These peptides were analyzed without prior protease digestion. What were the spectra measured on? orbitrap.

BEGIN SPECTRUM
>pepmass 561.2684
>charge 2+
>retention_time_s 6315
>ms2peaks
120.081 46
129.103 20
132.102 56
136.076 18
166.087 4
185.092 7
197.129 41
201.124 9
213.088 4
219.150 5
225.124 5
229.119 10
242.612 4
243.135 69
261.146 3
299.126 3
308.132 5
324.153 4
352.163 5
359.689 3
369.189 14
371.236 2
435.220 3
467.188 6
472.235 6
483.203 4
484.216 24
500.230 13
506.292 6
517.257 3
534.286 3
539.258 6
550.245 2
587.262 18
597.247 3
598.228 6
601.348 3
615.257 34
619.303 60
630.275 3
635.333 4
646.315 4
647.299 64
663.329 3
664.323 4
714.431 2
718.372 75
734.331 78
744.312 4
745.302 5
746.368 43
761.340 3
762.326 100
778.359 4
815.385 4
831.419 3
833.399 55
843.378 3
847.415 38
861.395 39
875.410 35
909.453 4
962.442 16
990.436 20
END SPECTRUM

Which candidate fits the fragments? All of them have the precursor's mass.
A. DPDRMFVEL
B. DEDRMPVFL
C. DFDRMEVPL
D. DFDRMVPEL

Choice A, DPDRMFVEL. b and y ions matched: 11 for A, 4 for B, 2 for C and 4 for D.

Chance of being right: 95%
Marked peaks:
132.102: y1 +L
261.146: y2 +E
909.453: y7
213.088: b2 +DP
484.216: b4 +DR
242.612: b4++
615.257: b5 +M
308.132: b5++
762.326: b6 +F
861.395: b7 +V
990.436: b8 +E
243.135: y2-H2O
467.188: b4-NH3
597.247: b5-H2O
598.228: b5-NH3
299.126: b5-H2O++
744.312: b6-H2O
745.302: b6-NH3
843.378: b7-H2O
185.092: a2
587.262: a5
734.331: a6
833.399: a7
962.442: a8
369.189: int(PDR)
435.220: int(RMF)
500.230: int(PDRM)
534.286: int(RMFV)
550.245: int(DRMF)
647.299: int(PDRMF)
746.368: int(PDRMFV)
120.081: F immonium